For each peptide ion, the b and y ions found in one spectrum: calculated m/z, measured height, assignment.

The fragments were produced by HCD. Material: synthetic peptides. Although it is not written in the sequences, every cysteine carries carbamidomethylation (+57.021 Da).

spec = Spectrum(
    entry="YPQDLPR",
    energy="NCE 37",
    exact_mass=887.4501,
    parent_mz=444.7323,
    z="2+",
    peakList=[(725.394,400,"y6"),(628.341,1000,"y5"),(500.283,600,"y4"),(385.256,690,"y3"),(363.201,300,"y6²⁺"),(272.172,320,"y2"),(261.123,60,"b2"),(175.119,220,"y1")]
)

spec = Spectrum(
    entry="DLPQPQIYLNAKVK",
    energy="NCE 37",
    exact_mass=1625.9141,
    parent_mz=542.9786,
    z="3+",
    peakList=[(1173.699,1000,"y10"),(1076.646,167,"y9"),(948.588,500,"y8"),(835.504,778,"y7"),(672.440,667,"y6"),(587.353,722,"y10²⁺"),(559.356,778,"y5"),(445.313,500,"y4"),(374.276,222,"y3"),(246.181,333,"y2"),(229.118,444,"b2"),(147.113,333,"y1")]
)

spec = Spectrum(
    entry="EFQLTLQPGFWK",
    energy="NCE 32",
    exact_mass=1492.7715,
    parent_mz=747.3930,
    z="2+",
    peakList=[(1217.668,50,"y10"),(1089.609,240,"y9"),(976.525,410,"y8"),(875.477,180,"y7"),(762.393,90,"y6"),(634.335,1000,"y5"),(619.309,30,"b5"),(537.282,40,"y4"),(518.261,40,"b4"),(480.261,40,"y3"),(405.177,160,"b3"),(333.192,140,"y2"),(277.118,50,"b2"),(147.113,40,"y1")]
)

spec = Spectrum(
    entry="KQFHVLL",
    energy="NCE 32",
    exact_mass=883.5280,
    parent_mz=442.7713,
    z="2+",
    peakList=[(756.440,20,"y6"),(753.441,60,"b6"),(640.357,460,"b5"),(628.382,10,"y5"),(541.288,1000,"b4"),(481.313,30,"y4"),(404.229,50,"b3"),(377.224,60,"b6²⁺"),(320.682,190,"b5²⁺"),(271.148,300,"b4²⁺"),(245.186,260,"y2"),(132.102,130,"y1")]
)

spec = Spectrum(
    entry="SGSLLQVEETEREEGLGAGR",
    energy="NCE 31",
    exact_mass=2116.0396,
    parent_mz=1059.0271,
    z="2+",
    peakList=[(1942.935,70,"b19"),(1757.855,80,"b16"),(1587.750,320,"b14"),(1458.707,130,"b13"),(1329.664,80,"b12"),(1303.624,90,"y12"),(1174.581,110,"y11"),(1044.521,300,"b10"),(987.000,70,"y18²⁺"),(944.491,260,"y9"),(943.473,140,"b9"),(886.942,100,"y16²⁺"),(830.400,130,"y15²⁺"),(822.889,60,"b15²⁺"),(814.430,60,"b8"),(788.390,230,"y8"),(766.371,120,"y14²⁺"),(716.837,60,"y13²⁺"),(685.388,120,"b7"),(659.347,350,"y7"),(652.315,380,"y12²⁺"),(587.794,210,"y11²⁺"),(586.320,140,"b6"),(530.305,1000,"y6"),(458.261,260,"b5"),(360.199,220,"y4"),(345.177,370,"b4"),(303.178,60,"y3"),(232.140,110,"y2"),(232.093,300,"b3"),(175.119,370,"y1")]
)

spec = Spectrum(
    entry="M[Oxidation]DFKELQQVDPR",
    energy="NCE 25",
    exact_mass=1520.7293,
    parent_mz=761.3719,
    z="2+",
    peakList=[(1250.572,410,"b10"),(1135.545,10,"b9"),(1112.606,20,"y9"),(984.511,40,"y8"),(908.418,20,"b7"),(855.468,20,"y7"),(780.360,20,"b6"),(742.384,30,"y6"),(667.276,20,"b5"),(630.341,50,"y10²⁺"),(614.326,20,"y5"),(410.138,50,"b3"),(387.199,20,"y3"),(272.172,1000,"y2"),(263.070,30,"b2"),(175.119,20,"y1")]
)

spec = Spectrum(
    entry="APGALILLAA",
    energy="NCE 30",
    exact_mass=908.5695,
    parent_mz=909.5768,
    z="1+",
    peakList=[(838.540,20,"y9"),(820.529,120,"b9"),(749.492,370,"b8"),(636.408,840,"b7"),(523.324,1000,"b6"),(410.240,730,"b5"),(387.260,10,"y4"),(297.156,220,"b4"),(274.176,20,"y3"),(226.119,350,"b3"),(169.097,20,"b2")]
)

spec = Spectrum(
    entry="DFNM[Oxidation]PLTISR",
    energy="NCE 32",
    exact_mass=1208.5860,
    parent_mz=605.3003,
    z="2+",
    peakList=[(947.498,60,"y8"),(833.455,90,"y7"),(686.420,1000,"y6"),(589.367,60,"y5"),(524.181,90,"b4"),(476.283,140,"y4"),(474.253,20,"y8²⁺"),(417.231,40,"y7²⁺"),(377.146,210,"b3"),(375.235,70,"y3"),(343.713,30,"y6²⁺"),(263.103,120,"b2"),(262.151,80,"y2"),(175.119,50,"y1")]
)